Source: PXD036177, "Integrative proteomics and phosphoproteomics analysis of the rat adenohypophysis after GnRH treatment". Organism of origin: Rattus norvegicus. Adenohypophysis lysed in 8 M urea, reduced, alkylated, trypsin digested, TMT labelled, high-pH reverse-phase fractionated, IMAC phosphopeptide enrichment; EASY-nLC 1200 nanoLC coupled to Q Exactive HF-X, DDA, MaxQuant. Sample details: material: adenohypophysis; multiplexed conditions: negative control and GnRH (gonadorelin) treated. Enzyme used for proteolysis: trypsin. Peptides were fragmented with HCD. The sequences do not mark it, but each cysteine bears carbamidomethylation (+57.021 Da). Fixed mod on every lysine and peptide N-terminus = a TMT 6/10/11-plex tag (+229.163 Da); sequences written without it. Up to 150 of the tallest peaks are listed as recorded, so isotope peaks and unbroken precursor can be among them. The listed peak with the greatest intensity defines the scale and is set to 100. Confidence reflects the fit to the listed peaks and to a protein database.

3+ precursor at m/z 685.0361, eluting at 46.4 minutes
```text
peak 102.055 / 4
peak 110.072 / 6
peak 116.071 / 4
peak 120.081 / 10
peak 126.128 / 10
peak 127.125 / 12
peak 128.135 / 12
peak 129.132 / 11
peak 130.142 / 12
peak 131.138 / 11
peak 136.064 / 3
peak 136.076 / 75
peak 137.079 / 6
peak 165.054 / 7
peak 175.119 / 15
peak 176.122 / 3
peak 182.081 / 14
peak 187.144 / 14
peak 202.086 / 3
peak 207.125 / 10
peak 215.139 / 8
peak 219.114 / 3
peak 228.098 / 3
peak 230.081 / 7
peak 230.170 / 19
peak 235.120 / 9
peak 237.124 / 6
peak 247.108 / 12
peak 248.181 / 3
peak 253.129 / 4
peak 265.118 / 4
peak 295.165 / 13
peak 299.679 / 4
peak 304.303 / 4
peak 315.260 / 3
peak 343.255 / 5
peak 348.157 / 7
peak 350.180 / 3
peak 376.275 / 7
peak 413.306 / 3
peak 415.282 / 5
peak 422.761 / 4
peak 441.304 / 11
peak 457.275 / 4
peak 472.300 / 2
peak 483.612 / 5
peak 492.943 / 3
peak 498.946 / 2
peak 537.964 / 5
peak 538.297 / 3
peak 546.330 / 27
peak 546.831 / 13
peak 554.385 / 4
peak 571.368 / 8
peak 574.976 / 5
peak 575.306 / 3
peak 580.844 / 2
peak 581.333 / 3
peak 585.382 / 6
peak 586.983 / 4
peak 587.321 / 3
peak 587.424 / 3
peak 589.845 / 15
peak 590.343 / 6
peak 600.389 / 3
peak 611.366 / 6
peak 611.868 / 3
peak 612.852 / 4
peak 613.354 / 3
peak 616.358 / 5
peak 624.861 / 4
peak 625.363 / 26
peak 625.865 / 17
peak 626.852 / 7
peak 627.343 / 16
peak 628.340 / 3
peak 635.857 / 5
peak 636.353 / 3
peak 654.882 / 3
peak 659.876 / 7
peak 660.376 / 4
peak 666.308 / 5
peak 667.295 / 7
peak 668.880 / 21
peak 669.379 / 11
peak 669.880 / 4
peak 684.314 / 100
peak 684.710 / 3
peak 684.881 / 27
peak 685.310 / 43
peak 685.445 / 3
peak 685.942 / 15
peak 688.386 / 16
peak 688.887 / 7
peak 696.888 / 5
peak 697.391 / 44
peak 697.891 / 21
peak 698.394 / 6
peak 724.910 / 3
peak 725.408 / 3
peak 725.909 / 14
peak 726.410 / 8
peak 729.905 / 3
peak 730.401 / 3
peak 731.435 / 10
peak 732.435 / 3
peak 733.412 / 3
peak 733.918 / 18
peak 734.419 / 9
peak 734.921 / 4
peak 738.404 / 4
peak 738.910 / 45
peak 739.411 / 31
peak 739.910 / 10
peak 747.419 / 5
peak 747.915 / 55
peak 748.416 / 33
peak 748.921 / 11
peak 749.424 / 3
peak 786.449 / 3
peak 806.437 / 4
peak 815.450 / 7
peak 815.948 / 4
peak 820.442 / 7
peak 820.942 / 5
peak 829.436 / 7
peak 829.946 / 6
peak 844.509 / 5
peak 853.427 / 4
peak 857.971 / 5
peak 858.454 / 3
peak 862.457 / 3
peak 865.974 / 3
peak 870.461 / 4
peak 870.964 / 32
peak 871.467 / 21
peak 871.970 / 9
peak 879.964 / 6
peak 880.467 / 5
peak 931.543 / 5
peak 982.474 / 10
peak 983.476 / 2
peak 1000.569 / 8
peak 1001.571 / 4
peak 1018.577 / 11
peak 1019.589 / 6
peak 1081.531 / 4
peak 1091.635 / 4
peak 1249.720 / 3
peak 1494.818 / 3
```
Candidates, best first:
* KIEFDSASGTYTLY, secure, 99%
Theoretical neutral mass: 2052.0821 Da
Error: +2.1 ppm
Share of listed intensity explained: 55%
Bonds covered: 10 of 13
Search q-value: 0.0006
Taxon: Rattus norvegicus
Measured neutral mass: 2052.086 Da
Cleavage: one end was not made by the enzyme
Residues the ladder does not order: I2-E3, F4-D5, Y11-T12
Matched peaks: imm. E at 102.055 | imm. F at 120.081 | reporter ion at 126.128 | reporter ion at 127.125 | reporter ion at 128.135 | reporter ion at 129.132 | reporter ion at 130.142 | reporter ion at 131.138 | imm. Y at 136.076 | imm. Y iso1 at 137.079 | y1 at 182.081 | internal TL-28 at 187.144 | internal TL at 215.139 | intact tag at 230.170 | internal TY-28 at 237.124 | internal TY-18 at 247.108 | internal TY at 265.118 | y2 at 295.165 | b3^2+ at 415.282 | b5^2+ at 546.330 | b5^2+ iso1 at 546.831 | b6-18^2+ at 580.844 | b6-17^2+ at 581.333 | b1 at 587.424 | b6^2+ at 589.845 | b6^2+ iso1 at 590.343 | b7-18^2+ at 616.358 | b7^2+ at 625.363 | b7^2+ iso1 at 625.865 | b8-18^2+ at 659.876 | b8-18^2+ iso1 at 660.376 | b8^2+ at 668.880 | b8^2+ iso1 at 669.379 | b8^2+ iso2 at 669.880 | b9-18^2+ at 688.386 | b9-18^2+ iso1 at 688.887 | b9^2+ at 697.391 | b9^2+ iso1 at 697.891 | b9^2+ iso2 at 698.394 | b10-18^2+ at 738.910 | b10-18^2+ iso1 at 739.411 | b10-18^2+ iso2 at 739.910 | b10^2+ at 747.915 | b10^2+ iso1 at 748.416 | b10^2+ iso2 at 748.921 | b10^2+ iso3 at 749.424 | b11-18^2+ at 820.442 | b11-18^2+ iso1 at 820.942 | b12-18^2+ at 870.964 | b12-18^2+ iso1 at 871.467 | b12-18^2+ iso2 at 871.970 | b12^2+ at 879.964 | b12^2+ iso1 at 880.467 | b7 at 1249.720 | b10 at 1494.818